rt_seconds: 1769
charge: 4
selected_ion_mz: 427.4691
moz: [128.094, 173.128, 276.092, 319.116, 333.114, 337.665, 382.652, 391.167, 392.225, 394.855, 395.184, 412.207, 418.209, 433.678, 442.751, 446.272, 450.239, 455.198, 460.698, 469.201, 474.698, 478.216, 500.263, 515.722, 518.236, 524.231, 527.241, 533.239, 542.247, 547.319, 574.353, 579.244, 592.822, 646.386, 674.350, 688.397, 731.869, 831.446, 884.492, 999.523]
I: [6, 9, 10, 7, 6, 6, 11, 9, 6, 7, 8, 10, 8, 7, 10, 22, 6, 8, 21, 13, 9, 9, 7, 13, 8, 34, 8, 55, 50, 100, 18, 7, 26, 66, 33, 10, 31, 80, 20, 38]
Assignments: 446.272 y4, 547.319 y5, 646.386 y6, 392.225 y7 2+, 884.492 y8, 442.751 y8 2+, 999.523 y9, 500.263 y9 2+, 592.822 y10 2+, 674.350 y11 2+, 731.869 y12 2+
Top hit: LMDYK[Carbamidomethyl]DTHVTTAVR, probability 90%
Chemical formula: C73H119N21O24S
Calculated monoisotopic mass: 1705.8458 Da
Precursor error: +0.9 ppm
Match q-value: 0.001
Observed mass: 1705.847 Da
Residues whose order the peaks leave open: L1-M2, T11-R14

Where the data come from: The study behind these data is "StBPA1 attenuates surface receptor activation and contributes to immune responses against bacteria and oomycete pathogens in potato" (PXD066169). Species sampled: Solanum tuberosum. Sample conditions: material: recombinant protein (GST-StBPA) in vitro kinase reaction; treatment: MBP-StBAK1 kinase domain. Peptides were generated by digestion with trypsin. MS instrument: Q Exactive.